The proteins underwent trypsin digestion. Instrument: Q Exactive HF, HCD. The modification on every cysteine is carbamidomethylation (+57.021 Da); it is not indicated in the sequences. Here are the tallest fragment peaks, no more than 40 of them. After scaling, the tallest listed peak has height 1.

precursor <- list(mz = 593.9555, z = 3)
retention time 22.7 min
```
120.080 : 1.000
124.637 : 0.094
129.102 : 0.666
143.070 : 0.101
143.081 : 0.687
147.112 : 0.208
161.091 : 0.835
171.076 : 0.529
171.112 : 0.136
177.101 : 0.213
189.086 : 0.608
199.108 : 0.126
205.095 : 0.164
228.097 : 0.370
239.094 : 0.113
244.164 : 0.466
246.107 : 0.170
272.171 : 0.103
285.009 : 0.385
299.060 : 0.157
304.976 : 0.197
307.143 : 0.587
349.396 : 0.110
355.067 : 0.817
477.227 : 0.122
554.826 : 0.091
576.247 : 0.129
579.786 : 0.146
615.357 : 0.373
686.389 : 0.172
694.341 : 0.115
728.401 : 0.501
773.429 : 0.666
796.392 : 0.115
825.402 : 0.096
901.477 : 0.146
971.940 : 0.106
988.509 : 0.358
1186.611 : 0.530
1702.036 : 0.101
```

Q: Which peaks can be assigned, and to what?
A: 147.112 -> y1+ | 244.164 -> y2+ | 615.357 -> y5+ | 686.389 -> y6+ | 773.429 -> y7+ | 901.477 -> y8+ | 988.509 -> y9+ | 1186.611 -> y11+ | 694.341 -> y13++ | 796.392 -> y15++ | 189.086 -> b2+ | 246.107 -> b3+ | 129.102 -> y1-H2O+ | 171.076 -> b2-H2O+ | 228.097 -> b3-H2O+ | 576.247 -> b6-H2O+ | 161.091 -> a2+ | 171.112 -> PT-CO internal | 177.101 -> GF-CO internal | 199.108 -> PT internal | 205.095 -> GF internal | 120.080 -> immonium F

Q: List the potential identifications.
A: STGFSNPTSQSASQRPK
Reliability: high